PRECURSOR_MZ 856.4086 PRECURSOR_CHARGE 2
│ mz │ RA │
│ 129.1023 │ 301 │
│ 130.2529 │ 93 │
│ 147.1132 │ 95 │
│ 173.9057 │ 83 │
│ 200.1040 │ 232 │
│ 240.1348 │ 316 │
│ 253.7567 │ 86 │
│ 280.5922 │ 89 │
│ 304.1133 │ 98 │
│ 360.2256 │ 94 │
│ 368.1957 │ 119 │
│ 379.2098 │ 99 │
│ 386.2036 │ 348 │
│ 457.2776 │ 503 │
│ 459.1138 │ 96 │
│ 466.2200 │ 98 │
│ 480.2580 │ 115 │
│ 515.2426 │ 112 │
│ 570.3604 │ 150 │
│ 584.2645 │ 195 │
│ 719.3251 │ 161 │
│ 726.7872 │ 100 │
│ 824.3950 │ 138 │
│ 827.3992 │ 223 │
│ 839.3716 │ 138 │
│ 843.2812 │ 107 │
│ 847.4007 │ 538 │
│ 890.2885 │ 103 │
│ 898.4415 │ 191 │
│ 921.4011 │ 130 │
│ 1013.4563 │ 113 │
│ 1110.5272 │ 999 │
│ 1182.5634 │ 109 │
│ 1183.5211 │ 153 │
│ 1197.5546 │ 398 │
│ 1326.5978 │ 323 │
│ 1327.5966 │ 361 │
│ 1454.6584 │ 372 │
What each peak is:
- 379.2098: y3
- 480.2580: y4
- 827.3992: y7
- 898.4415: y8
- 1110.5272: y10
- 1197.5546: y11
- 1326.5978: y12
- 1454.6584: y13
- 386.2036: b3
- 515.2426: b4
- 719.3251: y13-NH3++
- 240.1348: b2-H2O
- 368.1957: b3-H2O
- 584.2645: b5-H2O
- 847.4007: precursor-H2O++
- 1327.5966: y12 isotope
Peptide candidates:
- EKQESPDAAFETGFR (confidence 0.90)
Molecular formula: C74H110N20O27
Theoretical neutral mass: 1710.7849 Da
Precursor error: +10.3 ppm
Protein match: RNA polymerase-associated protein LEO1 (LEO1, P38439)
Organism: Saccharomyces cerevisiae
Measured neutral mass: 1710.803 Da
Order not shown by the fragments: E1-K2, P6-D7, A9-E11, G13-R15

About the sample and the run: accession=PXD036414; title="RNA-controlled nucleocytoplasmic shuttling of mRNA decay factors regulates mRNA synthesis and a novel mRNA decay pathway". In terms of species, the sample is from Saccharomyces cerevisiae. Sample details: treatment: anti-FLAG pull-down (bait Xrn1-FLAG); extract: SDS-PAGE in-gel tryptic digest. Enzymatic digestion was performed using trypsin. Instrument and fragmentation method: Q Exactive, HCD.